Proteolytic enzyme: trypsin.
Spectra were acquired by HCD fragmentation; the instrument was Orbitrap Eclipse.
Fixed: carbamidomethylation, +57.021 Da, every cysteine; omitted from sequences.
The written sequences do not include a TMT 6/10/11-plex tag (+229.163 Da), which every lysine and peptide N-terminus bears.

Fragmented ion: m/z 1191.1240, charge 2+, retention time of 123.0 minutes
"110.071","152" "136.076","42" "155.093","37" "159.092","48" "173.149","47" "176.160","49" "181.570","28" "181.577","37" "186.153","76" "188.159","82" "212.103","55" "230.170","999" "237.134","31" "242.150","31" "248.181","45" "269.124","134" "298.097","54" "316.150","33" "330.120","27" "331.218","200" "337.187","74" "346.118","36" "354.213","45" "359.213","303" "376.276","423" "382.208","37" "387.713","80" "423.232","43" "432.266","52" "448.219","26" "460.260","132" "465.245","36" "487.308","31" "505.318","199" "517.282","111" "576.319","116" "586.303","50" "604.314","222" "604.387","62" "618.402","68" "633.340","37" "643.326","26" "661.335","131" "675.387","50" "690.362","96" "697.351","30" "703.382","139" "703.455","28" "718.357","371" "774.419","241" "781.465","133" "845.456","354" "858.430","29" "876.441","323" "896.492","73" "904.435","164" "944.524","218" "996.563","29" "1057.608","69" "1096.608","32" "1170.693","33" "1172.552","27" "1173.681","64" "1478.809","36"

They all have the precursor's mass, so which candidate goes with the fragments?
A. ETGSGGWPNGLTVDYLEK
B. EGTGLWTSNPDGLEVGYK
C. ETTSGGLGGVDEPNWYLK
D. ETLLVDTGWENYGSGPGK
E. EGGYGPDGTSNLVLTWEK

The answer is A. Matching b and y ions: 14 for A, 3 for B, 3 for C, 3 for D and 3 for E.

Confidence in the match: 99%
Ion assignments: 230.170 is tag ion, 376.276 is y1, 718.357 is b6, 876.441 is a7, 359.213 is b1, 604.314 is b4, 331.218 is a1, 505.318 is y2, 904.435 is b7, 269.124 is internal-PNG, 781.465 is y4, 460.260 is b2, 661.335 is b5, 576.319 is a4, 517.282 is b3, 690.362 is a6, 896.492 is y5, 618.402 is y3, 212.103 is internal-PN, 432.266 is a2, 586.303 is b4-H2O, 159.092 is immonium W, 136.076 is immonium Y, 382.208 is internal-PNGL, 633.340 is a5, 316.150 is internal-TVD, 1096.608 is y7, 487.308 is y2-H2O, 1172.552 is b10, 643.326 is b5-H2O